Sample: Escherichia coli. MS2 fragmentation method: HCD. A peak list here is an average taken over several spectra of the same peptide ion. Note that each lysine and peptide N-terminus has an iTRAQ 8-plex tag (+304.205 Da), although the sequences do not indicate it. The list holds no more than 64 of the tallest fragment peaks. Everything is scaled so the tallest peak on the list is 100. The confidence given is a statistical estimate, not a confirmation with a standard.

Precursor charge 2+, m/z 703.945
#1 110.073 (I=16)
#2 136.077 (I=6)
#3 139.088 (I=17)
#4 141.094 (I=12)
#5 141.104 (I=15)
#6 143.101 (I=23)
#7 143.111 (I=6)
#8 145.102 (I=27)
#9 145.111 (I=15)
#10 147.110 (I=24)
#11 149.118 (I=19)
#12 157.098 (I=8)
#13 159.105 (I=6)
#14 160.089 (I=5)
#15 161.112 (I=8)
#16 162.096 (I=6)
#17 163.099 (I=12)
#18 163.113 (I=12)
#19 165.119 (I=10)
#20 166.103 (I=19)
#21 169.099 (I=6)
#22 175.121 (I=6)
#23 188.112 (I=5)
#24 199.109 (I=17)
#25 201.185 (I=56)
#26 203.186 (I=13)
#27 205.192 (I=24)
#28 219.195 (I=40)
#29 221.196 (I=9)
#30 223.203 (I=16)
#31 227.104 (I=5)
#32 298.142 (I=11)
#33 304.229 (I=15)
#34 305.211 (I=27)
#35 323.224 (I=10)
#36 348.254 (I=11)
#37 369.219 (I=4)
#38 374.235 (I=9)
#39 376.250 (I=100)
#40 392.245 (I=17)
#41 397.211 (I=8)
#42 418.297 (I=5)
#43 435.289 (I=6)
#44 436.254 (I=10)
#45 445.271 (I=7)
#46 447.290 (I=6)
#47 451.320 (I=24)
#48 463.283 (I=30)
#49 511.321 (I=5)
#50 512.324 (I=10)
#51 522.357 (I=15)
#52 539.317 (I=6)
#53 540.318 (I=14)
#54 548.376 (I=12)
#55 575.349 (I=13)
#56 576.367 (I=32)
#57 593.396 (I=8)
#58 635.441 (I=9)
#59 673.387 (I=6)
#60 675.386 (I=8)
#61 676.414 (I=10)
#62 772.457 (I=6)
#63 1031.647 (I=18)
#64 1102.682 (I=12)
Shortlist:
  APEAVIAK, 0.99
Molecular formula: C50[13C]14H111N15[15N]2O17; Theoretical neutral mass: 1405.8754 Da; Bonds covered: 5 of 7; Order taken from the database: P2-A4
Assigned peaks: 451.320 = y1 +K | 522.357 = y2 +A | 635.441 = y3 +I | 1031.647 = y7 | 376.250 = b1 +A | 673.387 = b4 +PEA | 772.457 = b5 +V | 348.254 = a1 | 298.142 = internal PEA | 397.211 = internal PEAV | 305.211 = whole tag